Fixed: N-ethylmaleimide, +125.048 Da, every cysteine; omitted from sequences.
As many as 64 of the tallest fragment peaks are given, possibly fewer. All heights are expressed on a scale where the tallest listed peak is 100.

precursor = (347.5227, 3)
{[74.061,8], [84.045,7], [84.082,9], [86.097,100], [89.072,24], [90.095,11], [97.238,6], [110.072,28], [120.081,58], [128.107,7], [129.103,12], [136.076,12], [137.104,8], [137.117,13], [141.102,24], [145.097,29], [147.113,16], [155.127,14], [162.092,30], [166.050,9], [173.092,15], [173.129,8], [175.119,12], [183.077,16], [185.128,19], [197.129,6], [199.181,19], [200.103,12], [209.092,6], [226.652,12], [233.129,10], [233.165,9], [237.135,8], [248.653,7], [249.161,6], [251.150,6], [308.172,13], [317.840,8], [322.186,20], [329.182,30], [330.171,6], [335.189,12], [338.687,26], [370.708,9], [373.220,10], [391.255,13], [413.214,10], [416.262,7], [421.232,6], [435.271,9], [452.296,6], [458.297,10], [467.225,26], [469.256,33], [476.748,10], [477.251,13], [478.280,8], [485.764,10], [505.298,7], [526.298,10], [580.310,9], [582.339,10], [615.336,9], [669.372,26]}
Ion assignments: y1+ at 185.128, y2+ at 322.186, y3+ at 469.256, y4+ at 582.339, y5+ at 669.372, y5++ at 335.189, y6++ at 370.708, y7++ at 421.232, b2+ at 200.103, y8-NH3++ at 476.748, b2-NH3+ at 183.077, immonium T at 74.061, immonium Q-NH3 at 84.045, immonium L/I at 86.097, immonium H at 110.072, immonium F at 120.081
Rank 1: AQTASIFHR[Label:13C(6)15N(4)]
Probability: 99%
Chemical formula: C39[13C]6H71N11[15N]4O13 | Precursor error: +2.3 ppm | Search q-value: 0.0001 | Order not shown by the fragments: A1-Q2

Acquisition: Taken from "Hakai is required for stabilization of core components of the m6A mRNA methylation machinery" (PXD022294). The material is from Drosophila melanogaster. Sample conditions: strain: S2R+; material: cells; silac mix: Hakai knockdown (heavy) vs lacZ control knockdown (light), forward. Protease for the digest: trypsin. MS/MS on Q Exactive Plus, fragmentation by HCD.